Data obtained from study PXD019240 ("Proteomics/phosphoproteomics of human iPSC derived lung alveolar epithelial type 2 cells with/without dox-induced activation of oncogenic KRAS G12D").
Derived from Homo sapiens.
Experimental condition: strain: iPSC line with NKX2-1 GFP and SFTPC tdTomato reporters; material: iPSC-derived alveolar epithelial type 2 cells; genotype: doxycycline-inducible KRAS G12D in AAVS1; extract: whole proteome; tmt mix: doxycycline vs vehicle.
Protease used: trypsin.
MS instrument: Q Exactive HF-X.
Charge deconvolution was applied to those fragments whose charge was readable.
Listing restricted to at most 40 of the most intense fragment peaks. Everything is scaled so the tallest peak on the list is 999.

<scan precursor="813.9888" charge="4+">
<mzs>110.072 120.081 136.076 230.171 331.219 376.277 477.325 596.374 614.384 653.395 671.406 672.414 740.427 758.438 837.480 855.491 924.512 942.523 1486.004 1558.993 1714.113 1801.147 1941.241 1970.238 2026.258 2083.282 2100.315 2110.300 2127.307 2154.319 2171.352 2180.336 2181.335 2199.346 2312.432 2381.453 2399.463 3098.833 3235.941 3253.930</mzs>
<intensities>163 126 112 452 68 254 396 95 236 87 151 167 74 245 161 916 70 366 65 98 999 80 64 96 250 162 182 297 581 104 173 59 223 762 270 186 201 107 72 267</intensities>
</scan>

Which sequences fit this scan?
(tmt)-TILDK(tmt)VK(tmt)LDSPAGTALSPSGHTK(tmt)
Estimated probability: 99%

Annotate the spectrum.
- imm(H), 110.072
- cleaved tag, 230.171
- b1, 331.219
- y1, 376.277
- y2, 477.325
- y3-H2O, 596.374
- y3, 614.384
- y4-H2O, 653.395
- y4, 671.406
- b4, 672.414
- y5-H2O, 740.427
- y5, 758.438
- y6-H2O, 837.480
- y6, 855.491
- y7-H2O, 924.512
- y7, 942.523
- b7, 1486.004
- b9, 1714.113
- b10, 1801.147
- b13, 2026.258
- b14, 2127.307
- b15-H2O, 2180.336
- b15-NH3, 2181.335
- b17-NH3, 2381.453

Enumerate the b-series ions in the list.
b1, b4, b7, b9, b10, b13 and b14.

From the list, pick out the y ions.
y1, y2, y3, y4, y5, y6 and y7.

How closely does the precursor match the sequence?
Using the theoretical m/z of 813.9889, one obtains an error of -0.1 ppm.

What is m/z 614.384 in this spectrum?
The peak at m/z 614.384 comes from y3, that is, the last 3 residues (HTK), charge 1+.